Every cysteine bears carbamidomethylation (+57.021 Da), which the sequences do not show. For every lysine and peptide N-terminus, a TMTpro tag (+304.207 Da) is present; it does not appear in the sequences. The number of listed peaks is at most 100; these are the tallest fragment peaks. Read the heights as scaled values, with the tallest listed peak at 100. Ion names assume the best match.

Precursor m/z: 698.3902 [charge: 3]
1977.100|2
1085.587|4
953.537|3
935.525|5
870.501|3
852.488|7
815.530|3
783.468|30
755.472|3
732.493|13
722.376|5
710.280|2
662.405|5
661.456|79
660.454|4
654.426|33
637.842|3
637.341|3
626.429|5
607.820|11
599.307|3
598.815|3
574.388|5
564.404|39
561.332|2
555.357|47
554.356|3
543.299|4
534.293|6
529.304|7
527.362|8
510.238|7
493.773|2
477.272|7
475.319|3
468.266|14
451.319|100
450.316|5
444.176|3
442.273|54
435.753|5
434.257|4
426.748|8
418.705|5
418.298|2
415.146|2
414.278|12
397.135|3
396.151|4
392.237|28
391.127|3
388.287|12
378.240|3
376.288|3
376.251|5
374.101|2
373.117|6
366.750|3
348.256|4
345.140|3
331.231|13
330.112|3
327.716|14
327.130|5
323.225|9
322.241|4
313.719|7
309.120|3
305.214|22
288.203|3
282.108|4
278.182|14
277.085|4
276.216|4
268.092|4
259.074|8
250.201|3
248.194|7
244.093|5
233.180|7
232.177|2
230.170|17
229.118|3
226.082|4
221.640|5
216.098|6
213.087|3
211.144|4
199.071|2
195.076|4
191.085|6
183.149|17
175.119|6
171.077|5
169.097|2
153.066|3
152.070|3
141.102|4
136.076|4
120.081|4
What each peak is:
451.319: y1 +K
564.404: y2 +L
661.456: y3 +P
331.231: y3++
732.493: y4 +A
366.750: y4++
442.273: b1 +H
221.640: b1++
555.357: b2 +L
278.182: b2++
654.426: b3 +V
327.716: b3++
783.468: b4 +E
392.237: b4++
870.501: b5 +S
435.753: b5++
1085.587: b7 +TN
543.299: b7++
607.820: b8++ +E
815.530: y5-CH4SO
852.488: b5-H2O
426.748: b5-H2O++
953.537: b6-H2O
477.272: b6-H2O++
534.293: b7-H2O++
598.815: b8-H2O++
599.307: b8-NH3++
414.278: a1
527.362: a2
626.429: a3
755.472: a4
141.102: internal-AP-CO
169.097: internal-AP
183.149: internal-PL-CO
211.144: internal-PL
216.098: internal-TN
226.082: internal-NE-H2O
229.118: internal-VE
244.093: internal-NE
259.074: internal-EM(ox)-H2O
277.085: internal-EM(ox)
327.130: internal-TNE-H2O
345.140: internal-TNE
373.117: internal-NEM(ox)-H2O
391.127: internal-NEM(ox)
305.214: intact tag
Rank 1: HLVESTNEM(ox)APLK - 99%
Mods: oxidation on M9
Precursor mass error: +0.2 ppm
Share of listed intensity explained: 73%
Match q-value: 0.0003
Neutral mass: 2092.149 Da
Order taken from the database: T6-N7

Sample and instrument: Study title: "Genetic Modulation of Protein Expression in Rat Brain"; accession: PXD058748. The biological source of the sample is Rattus norvegicus. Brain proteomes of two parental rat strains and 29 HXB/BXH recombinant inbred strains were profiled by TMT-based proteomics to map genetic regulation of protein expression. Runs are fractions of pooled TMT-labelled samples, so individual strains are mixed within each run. Sample conditions: material: whole brain. The proteins had been digested by trypsin. Instrument used: Orbitrap Fusion. Fragmentation used: HCD.